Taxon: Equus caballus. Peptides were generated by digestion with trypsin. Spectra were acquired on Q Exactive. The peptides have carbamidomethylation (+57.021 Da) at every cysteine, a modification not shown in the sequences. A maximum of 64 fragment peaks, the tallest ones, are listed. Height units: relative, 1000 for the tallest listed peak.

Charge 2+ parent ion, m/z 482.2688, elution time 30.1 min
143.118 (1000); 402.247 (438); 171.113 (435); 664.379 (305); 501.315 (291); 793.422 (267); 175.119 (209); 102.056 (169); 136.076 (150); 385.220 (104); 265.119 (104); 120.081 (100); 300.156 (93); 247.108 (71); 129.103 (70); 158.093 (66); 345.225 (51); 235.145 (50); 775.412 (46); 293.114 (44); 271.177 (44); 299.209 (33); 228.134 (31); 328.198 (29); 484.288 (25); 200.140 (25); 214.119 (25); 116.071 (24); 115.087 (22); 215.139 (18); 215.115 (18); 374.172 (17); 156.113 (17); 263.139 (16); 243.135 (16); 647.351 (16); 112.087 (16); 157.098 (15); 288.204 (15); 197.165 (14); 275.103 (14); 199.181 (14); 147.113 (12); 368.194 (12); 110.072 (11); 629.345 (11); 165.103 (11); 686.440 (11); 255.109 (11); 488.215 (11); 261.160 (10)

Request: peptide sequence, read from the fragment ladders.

Precursor at m/z 482.2688 and 2+, hence neutral mass 962.523 Da.

y series, read from the C-terminus, starting from water plus a proton (19.018):
y1 175.119: +156.101 = R
y2 288.204: +113.085 = L/I
y3 402.247: +114.043 = N
y4 501.315: +99.068 = V
y5 664.379: +163.064 = Y
y6 793.422: +129.043 = E
Last y ion to MH+: 170.11 = tentatively A + V, or G + L/I, order unknown

b ladder from the N-terminus, baseline proton = 1.007:
b2 171.113: +170.106 = tentatively A + V, or G + L/I, order unknown
b3 300.156: +129.043 = E

Reading, N- to C-terminus: {170.106}EYVNLR (unresolved stretches are given as masses). Leu and Ile weigh the same, so both are written L.

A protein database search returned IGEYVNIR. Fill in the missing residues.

170.106: IG, 170.106 by calculation
Its calculated mass is 962.519 Da, and the precursor gives 962.523.

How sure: firm, 99%
Interpreted peaks: 102.056 imm E; 112.087 imm R-NH3; 136.076 imm Y; 143.118 a2; 158.093 y1-NH3; 171.113 b2; 175.119 y1; 200.140 int(NI-CO); 214.119 int(VN); 228.134 int(NI); 235.145 int(YV-CO); 263.139 int(YV); 265.119 int(EY-CO); 271.177 y2-NH3; 275.103 int(EY-H2O); 288.204 y2; 293.114 int(EY); 300.156 b3; 385.220 y3-NH3; 402.247 y3; 484.288 y4-NH3; 501.315 y4; 647.351 y5-NH3; 664.379 y5; 775.412 y6-H2O; 793.422 y6